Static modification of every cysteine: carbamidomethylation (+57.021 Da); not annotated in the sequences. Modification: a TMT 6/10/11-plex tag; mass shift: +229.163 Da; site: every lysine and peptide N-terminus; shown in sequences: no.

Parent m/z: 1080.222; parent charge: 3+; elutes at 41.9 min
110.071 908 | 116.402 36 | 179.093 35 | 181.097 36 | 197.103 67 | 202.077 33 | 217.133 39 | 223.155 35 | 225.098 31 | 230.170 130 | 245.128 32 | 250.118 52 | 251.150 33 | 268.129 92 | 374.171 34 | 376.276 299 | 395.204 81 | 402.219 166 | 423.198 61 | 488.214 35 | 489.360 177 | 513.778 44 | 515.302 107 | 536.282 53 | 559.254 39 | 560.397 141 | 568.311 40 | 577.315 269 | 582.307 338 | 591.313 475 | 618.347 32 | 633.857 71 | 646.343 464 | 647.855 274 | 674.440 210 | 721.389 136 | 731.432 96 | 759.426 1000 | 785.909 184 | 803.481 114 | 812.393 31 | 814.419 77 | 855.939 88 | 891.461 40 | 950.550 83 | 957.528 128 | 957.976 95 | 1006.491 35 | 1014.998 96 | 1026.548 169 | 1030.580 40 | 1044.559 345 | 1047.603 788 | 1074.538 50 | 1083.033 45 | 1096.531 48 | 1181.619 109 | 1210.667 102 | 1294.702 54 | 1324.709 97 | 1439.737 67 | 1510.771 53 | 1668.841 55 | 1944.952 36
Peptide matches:
- GDIMIPTSHIFEGTADNYPFENALK, near certain
PTMs: only the fixed ones
Chemical formula: C141[13C]8H226N32[15N]2O44S
Share of listed intensity explained: 91%
Backbone bonds with an ion: 22 of 24
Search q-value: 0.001
Precursor neutral mass: 3237.644 Da
Stretches of unproven order: G1-D2, P6-T7
Identified fragments:
immonium H	110.071
int. SH-CO	197.103
int. PF-CO	217.133
int. HI-CO	223.155
int. SH	225.098
tag ion	230.170
int. PF	245.128
int. HI	251.150
int. PFE	374.171
y1	376.276
b2	402.219
int. PTSH	423.198
int. PFEN	488.214
y2	489.360
b3	515.302
int. PTSHI	536.282
int. PFENA	559.254
y3	560.397
b9-H2O^2	582.307
b9^2	591.313
a4	618.347
b4	646.343
b10^2	647.855
y4	674.440
b11^2	721.389
a5	731.432
b5	759.426
b12^2	785.909
y5	803.481
b13^2	814.419
b14-H2O^2	855.939
b15-H2O^2	891.461
y6	950.550
b7	957.528
b16^2	957.976
b17-NH3^2	1006.491
b17^2	1014.998
b8-H2O	1026.548
y7-NH3	1030.580
b8	1044.559
y7	1047.603
precursor-NH3^3	1074.538
b18^2	1096.531
b9	1181.619
y8	1210.667
b10	1294.702
y9	1324.709
y10	1439.737
y11	1510.771
y13	1668.841
y15	1944.952

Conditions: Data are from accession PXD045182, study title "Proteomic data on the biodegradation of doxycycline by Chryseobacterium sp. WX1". Derived from Chryseobacterium sp. P567. The sample: strain: WX1; material: cells; time: 24 h; medium: doxycycline degradation medium. Proteolytic enzyme: trypsin. MS/MS on Orbitrap Exploris 480, fragmentation by HCD.